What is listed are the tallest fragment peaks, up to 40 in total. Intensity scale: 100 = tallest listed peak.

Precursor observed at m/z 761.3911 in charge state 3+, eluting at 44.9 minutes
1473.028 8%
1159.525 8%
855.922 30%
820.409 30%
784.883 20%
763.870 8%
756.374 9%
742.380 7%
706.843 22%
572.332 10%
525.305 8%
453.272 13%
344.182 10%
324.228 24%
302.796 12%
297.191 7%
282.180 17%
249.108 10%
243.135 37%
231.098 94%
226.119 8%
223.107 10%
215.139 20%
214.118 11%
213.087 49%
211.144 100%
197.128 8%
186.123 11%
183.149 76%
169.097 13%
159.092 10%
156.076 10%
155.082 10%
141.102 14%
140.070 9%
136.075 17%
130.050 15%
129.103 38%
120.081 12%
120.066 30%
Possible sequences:
* LPAKDTRDNSAENVGAAPLIET (high, 90%)
Molecular formula: C96H160N28O36
Calculated monoisotopic mass: 2281.1550 Da
Mass error: -1.5 ppm
Bonds covered: 10 of 21
Order not fixed by the main ion series: L1-P2, K4-D5, T6-N13, P18-I20
Marked peaks:
  120.066 y1+
  141.102 int. PA-CO
  169.097 int. PA
  183.149 a2+
  186.123 int. NV-CO
  197.128 b4-NH3++
  211.144 b2+
  214.118 int. NV
  215.139 int. IE-CO
  231.098 y2-H2O+
  243.135 int. IE
  249.108 y2+
  282.180 b3+
  297.191 int. PAK
  324.228 int. PLI
  344.182 y3-H2O+
  453.272 int. PLIE
  525.305 b5+
  572.332 y5+
  706.843 b13++
  756.374 b14++
  784.883 b15++
  820.409 b16++
  855.922 b17++

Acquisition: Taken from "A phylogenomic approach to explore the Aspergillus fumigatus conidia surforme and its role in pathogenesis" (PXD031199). Sample details: material: conidial surface peptides (trypsin shaving); medium: potato dextrose agar. For digestion, trypsin was used. Source instrument: Q Exactive HF.